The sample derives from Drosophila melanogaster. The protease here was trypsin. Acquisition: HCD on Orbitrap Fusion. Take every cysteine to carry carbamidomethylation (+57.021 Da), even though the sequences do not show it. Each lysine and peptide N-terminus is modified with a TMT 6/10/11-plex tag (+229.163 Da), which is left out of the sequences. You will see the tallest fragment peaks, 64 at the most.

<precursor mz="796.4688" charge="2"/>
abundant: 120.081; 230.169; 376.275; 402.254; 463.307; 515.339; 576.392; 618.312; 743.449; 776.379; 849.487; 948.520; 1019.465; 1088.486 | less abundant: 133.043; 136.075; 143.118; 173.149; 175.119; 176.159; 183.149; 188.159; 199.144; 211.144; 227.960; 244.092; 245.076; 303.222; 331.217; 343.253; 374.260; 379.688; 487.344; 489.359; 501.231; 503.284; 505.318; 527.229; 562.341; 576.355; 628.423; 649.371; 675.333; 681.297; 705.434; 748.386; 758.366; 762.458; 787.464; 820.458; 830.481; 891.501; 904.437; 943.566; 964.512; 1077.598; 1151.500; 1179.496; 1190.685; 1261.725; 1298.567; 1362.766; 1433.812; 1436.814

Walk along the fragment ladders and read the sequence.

Charge 2+ and m/z 796.4688 put the neutral mass of the precursor at 1590.923 Da.

From a start of water plus a proton (19.018), the y ions read from the C-terminal end:
y1 376.275: +357.257 = K(+229.16)
y2 505.318: +129.043 = E
y3 562.341: +57.023 = G
y4 649.371: +87.030 = S
y5 762.458: +113.087 = L/I
y6 849.487: +87.029 = S
y7 964.512: +115.025 = D
y8 1077.598: +113.086 = L/I
y9 1190.685: +113.087 = L/I
y10 1261.725: +71.040 = A
From the final y ion to the full peptide (MH+): 330.21 = T with the terminal +229.16

b series from the N-terminal end, starting value H+ (1.007):
b1 331.217: +330.210 = T with the terminal +229.16
b2 402.254: +71.037 = A
b3 515.339: +113.085 = L/I
b4 628.423: +113.084 = L/I
b5 743.449: +115.026 = D
b6 830.481: +87.032 = S
b7 943.566: +113.085 = L/I

The matched sequence, TALLDSLSGEK, has a theoretical mass of 1590.923 Da. The ladders do not distinguish L from I.

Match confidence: 0.99
Identified fragments:
ion	m/z
y1	376.275
y2	505.318
y3	562.341
y4	649.371
y5	762.458
y6	849.487
y7	964.512
y8	1077.598
y9	1190.685
y10	1261.725
b1	331.217
b2	402.254
b3	515.339
b4	628.423
b5	743.449
b6	830.481
b7	943.566
a1	303.222
a2	374.260
a3	487.344
parent-H2O^2+	787.464
intact tag	230.169